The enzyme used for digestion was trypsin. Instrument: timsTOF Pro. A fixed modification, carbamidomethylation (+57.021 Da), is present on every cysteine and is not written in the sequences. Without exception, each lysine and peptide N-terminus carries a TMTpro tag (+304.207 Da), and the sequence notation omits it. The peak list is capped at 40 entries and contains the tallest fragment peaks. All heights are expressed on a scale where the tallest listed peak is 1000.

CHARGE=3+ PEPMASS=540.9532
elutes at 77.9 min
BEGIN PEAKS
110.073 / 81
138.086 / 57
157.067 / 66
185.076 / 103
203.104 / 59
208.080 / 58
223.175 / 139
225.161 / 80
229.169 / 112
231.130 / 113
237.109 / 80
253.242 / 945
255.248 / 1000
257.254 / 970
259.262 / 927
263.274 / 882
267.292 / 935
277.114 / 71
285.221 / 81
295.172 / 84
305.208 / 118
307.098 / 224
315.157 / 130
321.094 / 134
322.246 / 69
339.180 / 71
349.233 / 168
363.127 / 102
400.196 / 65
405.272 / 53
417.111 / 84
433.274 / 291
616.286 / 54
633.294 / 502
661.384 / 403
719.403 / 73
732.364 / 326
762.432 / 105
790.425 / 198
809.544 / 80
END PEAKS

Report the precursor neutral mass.
M = (m/z − 1.00728) × 3 = 1619.838 Da.

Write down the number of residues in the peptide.
The peptide has 11 residues.

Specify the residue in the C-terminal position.
R = arginine.

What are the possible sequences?
QLDEVVSENQR
Match confidence: 0.99
Other candidates: -

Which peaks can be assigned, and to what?
400.196 (y3-NH3), 433.274 (b1), 633.294 (y5), 661.384 (b3), 732.364 (y6), 762.432 (a4), 790.425 (b4)

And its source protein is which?
Cyclic AMP-dependent transcription factor ATF-6 alpha isoform X2 (Atf6, A0A9J7JJE8), residues 455 to 465; the same sequence is also encoded elsewhere (other genes: 3).

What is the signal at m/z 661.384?
The peak at m/z 661.384 comes from b3, that is, the first 3 residues (QLD), charge 1+.